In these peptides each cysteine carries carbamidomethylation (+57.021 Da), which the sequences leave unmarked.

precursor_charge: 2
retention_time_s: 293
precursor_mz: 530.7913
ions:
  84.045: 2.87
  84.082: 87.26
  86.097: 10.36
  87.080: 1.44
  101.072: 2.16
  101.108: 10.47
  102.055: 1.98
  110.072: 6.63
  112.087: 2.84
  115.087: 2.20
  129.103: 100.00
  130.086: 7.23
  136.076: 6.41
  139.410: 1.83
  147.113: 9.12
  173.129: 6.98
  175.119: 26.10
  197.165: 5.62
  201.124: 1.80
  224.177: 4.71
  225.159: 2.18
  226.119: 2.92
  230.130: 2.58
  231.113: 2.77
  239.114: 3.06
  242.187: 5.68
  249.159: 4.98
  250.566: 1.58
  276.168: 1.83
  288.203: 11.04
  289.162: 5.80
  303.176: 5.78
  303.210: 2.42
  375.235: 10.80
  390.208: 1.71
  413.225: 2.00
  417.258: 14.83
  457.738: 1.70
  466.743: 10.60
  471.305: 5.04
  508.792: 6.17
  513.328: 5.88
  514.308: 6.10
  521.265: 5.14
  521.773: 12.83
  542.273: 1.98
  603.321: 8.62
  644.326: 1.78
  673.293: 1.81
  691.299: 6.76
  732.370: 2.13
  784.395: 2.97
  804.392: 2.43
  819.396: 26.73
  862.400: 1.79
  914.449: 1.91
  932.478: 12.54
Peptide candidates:
  KLSEADNRK, probability 99%
Mods: none
Elemental formula: C43H77N15O16
Calculated mass: 1059.5673 Da
Error: +0.7 ppm
Intensity explained: 65%
Bond coverage: 7 of 8
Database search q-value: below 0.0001
Organism: Mus musculus
Measured neutral mass: 1059.568 Da
Order not shown by the fragments: A5-D6
Matched peaks: 129.103: y1-H2O, 84.082: imm(K-NH3), 819.396: y7, 417.258: y3, 932.478: y8, 466.743: y8^2, 101.108: a1, 86.097: imm(L/I), 147.113: y1, 603.321: y5, 130.086: y1-NH3, 242.187: b2, 224.177: b2-H2O, 84.045: imm(E-H2O), 112.087: imm(R-NH3), 303.210: y2, 225.159: b2-NH3, 732.370: y6, 102.055: imm(E), 644.326: b6, 457.738: b8^2

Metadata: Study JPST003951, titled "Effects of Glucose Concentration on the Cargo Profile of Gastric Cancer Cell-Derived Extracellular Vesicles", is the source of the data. Source organism: Mus musculus. Proteins were digested with trypsin. Which instrument? Q Exactive.